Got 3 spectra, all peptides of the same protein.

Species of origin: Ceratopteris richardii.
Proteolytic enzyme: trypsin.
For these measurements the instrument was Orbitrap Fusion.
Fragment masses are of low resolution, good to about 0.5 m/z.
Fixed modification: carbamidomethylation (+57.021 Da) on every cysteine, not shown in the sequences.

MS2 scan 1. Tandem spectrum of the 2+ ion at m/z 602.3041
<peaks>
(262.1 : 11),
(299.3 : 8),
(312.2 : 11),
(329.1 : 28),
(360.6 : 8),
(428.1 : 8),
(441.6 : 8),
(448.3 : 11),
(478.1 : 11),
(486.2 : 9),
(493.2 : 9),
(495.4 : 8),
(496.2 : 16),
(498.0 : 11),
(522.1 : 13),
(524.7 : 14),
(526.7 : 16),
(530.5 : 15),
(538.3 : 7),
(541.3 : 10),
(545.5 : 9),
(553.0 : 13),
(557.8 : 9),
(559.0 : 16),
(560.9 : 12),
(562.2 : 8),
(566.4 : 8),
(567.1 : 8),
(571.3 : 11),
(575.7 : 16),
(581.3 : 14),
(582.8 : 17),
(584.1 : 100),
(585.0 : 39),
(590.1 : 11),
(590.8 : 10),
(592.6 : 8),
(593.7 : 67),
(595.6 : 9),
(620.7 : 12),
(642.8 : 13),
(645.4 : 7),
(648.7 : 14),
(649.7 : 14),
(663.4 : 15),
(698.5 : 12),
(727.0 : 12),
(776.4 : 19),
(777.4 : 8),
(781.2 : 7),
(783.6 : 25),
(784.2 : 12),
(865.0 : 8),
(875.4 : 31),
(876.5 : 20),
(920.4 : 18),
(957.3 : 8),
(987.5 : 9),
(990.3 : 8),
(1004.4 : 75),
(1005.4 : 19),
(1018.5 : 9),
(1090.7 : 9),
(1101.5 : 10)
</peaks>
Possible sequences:
1. AQEVLTNWDK	high, 99%
Identified fragments:
<peaks>
(262.1 : 11) "y2",
(299.3 : 8) "?",
(312.2 : 11) "b3-NH3",
(329.1 : 28) "b3",
(360.6 : 8) "?",
(428.1 : 8) "b4",
(441.6 : 8) "?",
(448.3 : 11) "y3",
(478.1 : 11) "?",
(486.2 : 9) "?",
(493.2 : 9) "?",
(495.4 : 8) "?",
(496.2 : 16) "?",
(498.0 : 11) "?",
(522.1 : 13) "?",
(524.7 : 14) "?",
(526.7 : 16) "?",
(530.5 : 15) "?",
(538.3 : 7) "?",
(541.3 : 10) "b5",
(545.5 : 9) "?",
(553.0 : 13) "?",
(557.8 : 9) "?",
(559.0 : 16) "?",
(560.9 : 12) "?",
(562.2 : 8) "y4",
(566.4 : 8) "?",
(567.1 : 8) "?",
(571.3 : 11) "?",
(575.7 : 16) "?",
(581.3 : 14) "?",
(582.8 : 17) "?",
(584.1 : 100) "?",
(585.0 : 39) "?",
(590.1 : 11) "?",
(590.8 : 10) "?",
(592.6 : 8) "?",
(593.7 : 67) "precursor-H2O++",
(595.6 : 9) "?",
(620.7 : 12) "?",
(642.8 : 13) "?",
(645.4 : 7) "y5-H2O",
(648.7 : 14) "?",
(649.7 : 14) "?",
(663.4 : 15) "y5",
(698.5 : 12) "?",
(727.0 : 12) "?",
(776.4 : 19) "y6",
(777.4 : 8) "y6 iso1",
(781.2 : 7) "?",
(783.6 : 25) "?",
(784.2 : 12) "?",
(865.0 : 8) "?",
(875.4 : 31) "y7",
(876.5 : 20) "y7 iso1",
(920.4 : 18) "?",
(957.3 : 8) "?",
(987.5 : 9) "y8-NH3",
(990.3 : 8) "?",
(1004.4 : 75) "y8",
(1005.4 : 19) "y8 iso1",
(1018.5 : 9) "?",
(1090.7 : 9) "?",
(1101.5 : 10) "?"
</peaks>

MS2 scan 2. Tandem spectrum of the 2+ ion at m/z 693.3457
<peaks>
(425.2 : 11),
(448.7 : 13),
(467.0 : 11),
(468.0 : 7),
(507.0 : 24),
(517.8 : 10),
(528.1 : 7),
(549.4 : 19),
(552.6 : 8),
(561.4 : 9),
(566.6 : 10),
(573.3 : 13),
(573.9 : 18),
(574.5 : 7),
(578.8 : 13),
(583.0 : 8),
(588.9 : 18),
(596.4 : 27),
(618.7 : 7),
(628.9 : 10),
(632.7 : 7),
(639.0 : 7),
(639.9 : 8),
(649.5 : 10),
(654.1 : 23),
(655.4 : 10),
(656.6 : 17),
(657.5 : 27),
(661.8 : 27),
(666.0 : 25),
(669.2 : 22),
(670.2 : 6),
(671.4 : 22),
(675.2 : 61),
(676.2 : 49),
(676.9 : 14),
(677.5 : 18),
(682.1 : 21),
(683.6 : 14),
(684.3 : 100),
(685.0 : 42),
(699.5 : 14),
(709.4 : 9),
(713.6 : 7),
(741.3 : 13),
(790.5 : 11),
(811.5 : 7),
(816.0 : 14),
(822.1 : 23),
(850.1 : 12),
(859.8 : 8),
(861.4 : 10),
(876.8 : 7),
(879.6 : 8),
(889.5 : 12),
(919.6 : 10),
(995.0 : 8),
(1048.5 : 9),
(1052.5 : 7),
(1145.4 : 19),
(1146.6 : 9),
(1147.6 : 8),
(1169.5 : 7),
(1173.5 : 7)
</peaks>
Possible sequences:
1. ETHEVIAVAM(+15.99)NR	high, 99%
Identified fragments:
<peaks>
(425.2 : 11) "?",
(448.7 : 13) "?",
(467.0 : 11) "?",
(468.0 : 7) "?",
(507.0 : 24) "y4",
(517.8 : 10) "?",
(528.1 : 7) "?",
(549.4 : 19) "?",
(552.6 : 8) "?",
(561.4 : 9) "?",
(566.6 : 10) "?",
(573.3 : 13) "?",
(573.9 : 18) "?",
(574.5 : 7) "?",
(578.8 : 13) "?",
(583.0 : 8) "?",
(588.9 : 18) "?",
(596.4 : 27) "b5",
(618.7 : 7) "?",
(628.9 : 10) "y11++",
(632.7 : 7) "?",
(639.0 : 7) "?",
(639.9 : 8) "?",
(649.5 : 10) "?",
(654.1 : 23) "?",
(655.4 : 10) "?",
(656.6 : 17) "?",
(657.5 : 27) "?",
(661.8 : 27) "?",
(666.0 : 25) "?",
(669.2 : 22) "?",
(670.2 : 6) "?",
(671.4 : 22) "?",
(675.2 : 61) "?",
(676.2 : 49) "?",
(676.9 : 14) "?",
(677.5 : 18) "?",
(682.1 : 21) "?",
(683.6 : 14) "?",
(684.3 : 100) "precursor-H2O++",
(685.0 : 42) "?",
(699.5 : 14) "?",
(709.4 : 9) "b6",
(713.6 : 7) "?",
(741.3 : 13) "?",
(790.5 : 11) "y7",
(811.5 : 7) "?",
(816.0 : 14) "?",
(822.1 : 23) "?",
(850.1 : 12) "?",
(859.8 : 8) "?",
(861.4 : 10) "b8-H2O",
(876.8 : 7) "?",
(879.6 : 8) "b8",
(889.5 : 12) "y8",
(919.6 : 10) "?",
(995.0 : 8) "?",
(1048.5 : 9) "?",
(1052.5 : 7) "?",
(1145.4 : 19) "?",
(1146.6 : 9) "?",
(1147.6 : 8) "?",
(1169.5 : 7) "?",
(1173.5 : 7) "?"
</peaks>

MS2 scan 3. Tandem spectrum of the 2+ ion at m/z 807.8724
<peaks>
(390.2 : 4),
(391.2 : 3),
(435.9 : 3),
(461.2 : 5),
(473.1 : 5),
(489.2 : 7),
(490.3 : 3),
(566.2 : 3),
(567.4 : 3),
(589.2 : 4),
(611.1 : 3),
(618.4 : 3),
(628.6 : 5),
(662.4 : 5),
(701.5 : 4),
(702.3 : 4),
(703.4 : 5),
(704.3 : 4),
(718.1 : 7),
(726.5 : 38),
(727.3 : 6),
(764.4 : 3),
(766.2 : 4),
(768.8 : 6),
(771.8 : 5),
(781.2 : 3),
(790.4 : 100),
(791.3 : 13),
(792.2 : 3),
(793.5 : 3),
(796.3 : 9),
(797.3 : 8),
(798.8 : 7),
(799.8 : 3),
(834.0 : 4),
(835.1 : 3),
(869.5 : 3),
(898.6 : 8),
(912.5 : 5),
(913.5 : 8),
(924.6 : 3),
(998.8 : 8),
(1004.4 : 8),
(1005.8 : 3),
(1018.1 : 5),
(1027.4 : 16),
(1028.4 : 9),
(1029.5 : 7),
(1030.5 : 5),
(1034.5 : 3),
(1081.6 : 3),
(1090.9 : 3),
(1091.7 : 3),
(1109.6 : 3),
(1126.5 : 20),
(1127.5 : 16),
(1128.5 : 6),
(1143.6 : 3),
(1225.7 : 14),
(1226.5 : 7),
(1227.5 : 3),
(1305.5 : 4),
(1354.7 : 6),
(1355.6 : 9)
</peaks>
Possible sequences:
1. YPEVVDFYEYYK	high, 99%
Identified fragments:
<peaks>
(390.2 : 4) "b3",
(391.2 : 3) "?",
(435.9 : 3) "?",
(461.2 : 5) "a4",
(473.1 : 5) "y3",
(489.2 : 7) "b4",
(490.3 : 3) "b4 iso1",
(566.2 : 3) "?",
(567.4 : 3) "?",
(589.2 : 4) "?",
(611.1 : 3) "?",
(618.4 : 3) "?",
(628.6 : 5) "?",
(662.4 : 5) "?",
(701.5 : 4) "?",
(702.3 : 4) "?",
(703.4 : 5) "b6",
(704.3 : 4) "?",
(718.1 : 7) "?",
(726.5 : 38) "y11++",
(727.3 : 6) "?",
(764.4 : 3) "?",
(766.2 : 4) "?",
(768.8 : 6) "?",
(771.8 : 5) "?",
(781.2 : 3) "?",
(790.4 : 100) "?",
(791.3 : 13) "?",
(792.2 : 3) "?",
(793.5 : 3) "?",
(796.3 : 9) "?",
(797.3 : 8) "?",
(798.8 : 7) "?",
(799.8 : 3) "?",
(834.0 : 4) "?",
(835.1 : 3) "?",
(869.5 : 3) "?",
(898.6 : 8) "?",
(912.5 : 5) "y6",
(913.5 : 8) "?",
(924.6 : 3) "?",
(998.8 : 8) "?",
(1004.4 : 8) "?",
(1005.8 : 3) "?",
(1018.1 : 5) "?",
(1027.4 : 16) "y7",
(1028.4 : 9) "y7 iso1",
(1029.5 : 7) "?",
(1030.5 : 5) "?",
(1034.5 : 3) "?",
(1081.6 : 3) "?",
(1090.9 : 3) "?",
(1091.7 : 3) "?",
(1109.6 : 3) "?",
(1126.5 : 20) "y8",
(1127.5 : 16) "y8 iso1",
(1128.5 : 6) "?",
(1143.6 : 3) "?",
(1225.7 : 14) "y9",
(1226.5 : 7) "y9 iso1",
(1227.5 : 3) "?",
(1305.5 : 4) "b10",
(1354.7 : 6) "y10",
(1355.6 : 9) "?"
</peaks>

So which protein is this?
glutamate synthase (ferredoxin) (KP509_38G027700, A0A8T2Q2J3).